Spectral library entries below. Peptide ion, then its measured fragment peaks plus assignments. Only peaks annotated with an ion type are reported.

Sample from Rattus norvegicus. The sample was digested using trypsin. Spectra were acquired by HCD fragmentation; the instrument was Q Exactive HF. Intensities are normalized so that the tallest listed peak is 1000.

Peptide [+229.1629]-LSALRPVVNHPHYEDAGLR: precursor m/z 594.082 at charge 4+
110.07:1000 H immonium
136.08:231 Y immonium
175.12:233 y1
207.12:267 internal-HP-CO
230.17:299 whole tag
235.12:471 internal-HP
385.75:134 b5++
416.26:471 y4
480.73:290 y8++
501.32:102 b3
529.26:546 y9++
531.28:106 y5
590.38:504 b9++
650.38:119 b10-NH3++
653.35:121 b15+++
658.90:768 b10++
660.33:251 y6
802.39:104 y14++
823.39:742 y7
960.46:164 y8
1057.50:152 y9
1179.74:174 b9
Chance of being right: 0.99

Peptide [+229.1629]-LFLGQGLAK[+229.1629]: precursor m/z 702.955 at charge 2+
120.08:66 F immonium
230.17:1000 whole tag
315.26:392 a1
343.25:769 b1
376.28:539 y1
490.32:71 b2
603.41:61 b3
802.50:68 y6
1062.66:57 y8
Chance of being right: 0.95

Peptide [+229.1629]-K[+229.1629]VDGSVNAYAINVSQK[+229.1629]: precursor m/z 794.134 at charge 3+
230.17:376 whole tag
376.28:402 y1
401.26:227 b3++
504.33:171 y2
522.82:92 b6++
579.85:367 b7++
591.37:749 y3
615.37:651 b8++
690.44:240 y4
696.90:663 b9++
732.42:1000 b10++
788.45:138 prec-NH3+++
788.96:182 b11++
801.53:93 b3
804.48:636 y5
845.98:199 b12++
917.57:268 y6
988.60:232 y7
1151.67:101 y8
1229.72:82 b8
1463.83:86 b10
Chance of being right: 0.99

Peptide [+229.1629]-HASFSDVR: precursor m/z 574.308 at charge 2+
110.07:170 H immonium
112.09:72 R-NH3 immonium
158.09:103 y1-NH3
175.12:431 y1
230.17:414 whole tag
274.19:1000 y2
367.23:138 b1
438.27:71 b2
781.39:81 y7
856.41:81 b6-H2O
874.43:511 b6
Chance of being right: 0.98